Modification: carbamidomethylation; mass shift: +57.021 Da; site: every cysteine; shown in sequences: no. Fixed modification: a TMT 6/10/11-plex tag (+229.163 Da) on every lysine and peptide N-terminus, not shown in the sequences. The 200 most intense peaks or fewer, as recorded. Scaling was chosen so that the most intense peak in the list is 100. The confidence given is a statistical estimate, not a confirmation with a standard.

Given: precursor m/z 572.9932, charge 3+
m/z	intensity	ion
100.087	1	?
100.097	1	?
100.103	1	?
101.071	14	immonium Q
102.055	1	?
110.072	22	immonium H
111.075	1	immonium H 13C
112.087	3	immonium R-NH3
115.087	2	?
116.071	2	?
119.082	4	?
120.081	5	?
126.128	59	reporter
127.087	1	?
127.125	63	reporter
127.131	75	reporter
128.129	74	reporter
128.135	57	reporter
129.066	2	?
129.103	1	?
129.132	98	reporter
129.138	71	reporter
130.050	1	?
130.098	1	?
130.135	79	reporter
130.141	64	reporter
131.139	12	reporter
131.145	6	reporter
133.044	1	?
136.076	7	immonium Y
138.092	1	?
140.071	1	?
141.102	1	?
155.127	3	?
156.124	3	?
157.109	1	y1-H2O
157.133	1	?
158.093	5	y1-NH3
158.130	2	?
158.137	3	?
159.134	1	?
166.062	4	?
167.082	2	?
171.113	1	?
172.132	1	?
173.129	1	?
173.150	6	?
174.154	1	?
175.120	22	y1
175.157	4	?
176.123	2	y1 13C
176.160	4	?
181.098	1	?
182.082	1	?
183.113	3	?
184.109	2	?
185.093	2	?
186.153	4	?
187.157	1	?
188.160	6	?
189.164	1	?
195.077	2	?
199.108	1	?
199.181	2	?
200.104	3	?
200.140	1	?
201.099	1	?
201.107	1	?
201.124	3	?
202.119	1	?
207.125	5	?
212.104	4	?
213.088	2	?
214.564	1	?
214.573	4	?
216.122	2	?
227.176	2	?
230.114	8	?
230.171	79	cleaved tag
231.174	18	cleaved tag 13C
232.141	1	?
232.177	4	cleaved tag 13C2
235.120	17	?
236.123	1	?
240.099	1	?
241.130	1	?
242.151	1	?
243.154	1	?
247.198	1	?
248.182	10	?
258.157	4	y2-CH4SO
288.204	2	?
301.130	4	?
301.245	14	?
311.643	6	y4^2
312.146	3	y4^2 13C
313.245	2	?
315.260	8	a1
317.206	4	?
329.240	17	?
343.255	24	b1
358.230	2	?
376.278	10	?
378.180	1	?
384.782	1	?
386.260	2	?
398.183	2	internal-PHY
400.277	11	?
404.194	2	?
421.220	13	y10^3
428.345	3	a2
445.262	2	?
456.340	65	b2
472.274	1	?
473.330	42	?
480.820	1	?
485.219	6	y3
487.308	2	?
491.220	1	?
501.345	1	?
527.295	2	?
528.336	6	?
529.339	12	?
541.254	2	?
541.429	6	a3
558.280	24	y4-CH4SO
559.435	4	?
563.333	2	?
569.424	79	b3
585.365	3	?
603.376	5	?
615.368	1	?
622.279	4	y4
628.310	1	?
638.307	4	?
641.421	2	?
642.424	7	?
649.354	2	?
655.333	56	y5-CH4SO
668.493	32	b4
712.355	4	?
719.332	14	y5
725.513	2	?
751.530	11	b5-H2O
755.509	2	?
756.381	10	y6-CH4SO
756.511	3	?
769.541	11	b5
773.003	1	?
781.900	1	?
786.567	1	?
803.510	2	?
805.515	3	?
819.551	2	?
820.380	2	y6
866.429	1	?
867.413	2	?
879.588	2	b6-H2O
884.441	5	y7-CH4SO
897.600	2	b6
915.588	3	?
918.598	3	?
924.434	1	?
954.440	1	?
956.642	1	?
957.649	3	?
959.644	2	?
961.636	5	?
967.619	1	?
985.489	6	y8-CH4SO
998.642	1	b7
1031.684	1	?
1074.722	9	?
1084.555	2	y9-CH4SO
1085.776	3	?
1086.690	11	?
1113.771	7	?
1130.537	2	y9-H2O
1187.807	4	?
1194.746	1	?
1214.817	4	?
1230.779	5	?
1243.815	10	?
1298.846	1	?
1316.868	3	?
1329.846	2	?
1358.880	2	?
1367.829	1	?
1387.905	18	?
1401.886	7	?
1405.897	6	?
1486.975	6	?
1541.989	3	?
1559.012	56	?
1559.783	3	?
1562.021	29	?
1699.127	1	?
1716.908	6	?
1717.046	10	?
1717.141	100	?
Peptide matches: {"ILIVTQTPHYM[Oxidation]R": "secure, 99%"}
PTMs: oxidation on M11; Precursor error: -1.0 ppm; Intensity explained: 64%; Organism: Homo sapiens; Measured neutral mass: 1715.958 Da

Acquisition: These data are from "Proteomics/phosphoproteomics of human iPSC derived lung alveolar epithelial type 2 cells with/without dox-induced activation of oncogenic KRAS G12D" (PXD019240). The sample under study is from Homo sapiens. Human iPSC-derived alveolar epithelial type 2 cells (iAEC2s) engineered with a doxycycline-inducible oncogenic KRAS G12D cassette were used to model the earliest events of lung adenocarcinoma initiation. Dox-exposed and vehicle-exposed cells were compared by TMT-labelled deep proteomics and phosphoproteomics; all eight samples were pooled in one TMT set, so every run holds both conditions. Conditions of this sample: strain: iPSC line with NKX2-1 GFP and SFTPC tdTomato reporters; material: iPSC-derived alveolar epithelial type 2 cells; genotype: doxycycline-inducible KRAS G12D in AAVS1; extract: whole proteome; tmt mix: doxycycline vs vehicle. Digestion protease: trypsin. Source instrument: Q Exactive HF-X. Fragments with a clear isotope pattern were recalculated as singly charged ions.